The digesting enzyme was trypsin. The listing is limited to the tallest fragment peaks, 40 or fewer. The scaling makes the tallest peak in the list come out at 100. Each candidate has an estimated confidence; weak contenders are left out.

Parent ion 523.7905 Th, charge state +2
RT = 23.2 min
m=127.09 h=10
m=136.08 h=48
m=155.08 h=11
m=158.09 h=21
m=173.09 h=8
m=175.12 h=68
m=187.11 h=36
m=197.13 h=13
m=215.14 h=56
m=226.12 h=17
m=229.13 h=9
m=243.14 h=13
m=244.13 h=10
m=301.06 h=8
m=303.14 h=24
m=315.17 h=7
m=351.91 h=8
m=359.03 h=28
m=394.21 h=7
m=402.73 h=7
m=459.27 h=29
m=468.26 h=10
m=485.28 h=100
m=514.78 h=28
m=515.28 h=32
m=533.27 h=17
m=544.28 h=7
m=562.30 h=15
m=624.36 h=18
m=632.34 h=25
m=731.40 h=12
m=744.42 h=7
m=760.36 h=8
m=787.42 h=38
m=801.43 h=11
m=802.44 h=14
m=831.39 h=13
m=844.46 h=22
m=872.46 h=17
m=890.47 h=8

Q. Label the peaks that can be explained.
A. 175.12: y1 +R | 485.28: y5 | 402.73: y7²⁺ +YR | 459.27: y8²⁺ +L | 243.14: b2 +EL | 562.30: b4 +YR | 872.46: b8 | 158.09: y1-NH3 | 229.13: y2-NH3 | 468.26: y5-NH3 | 624.36: y6-NH3 | 787.42: y7-NH3 | 394.21: y7-NH3²⁺ | 544.28: b4-H2O | 215.14: a2 | 844.46: a8 | 514.78: precursor-H2O²⁺ | 136.08: immonium Y | 515.28: precursor-H2O²⁺ M+1

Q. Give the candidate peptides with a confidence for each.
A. ELYRPAAAR
Probability: 99%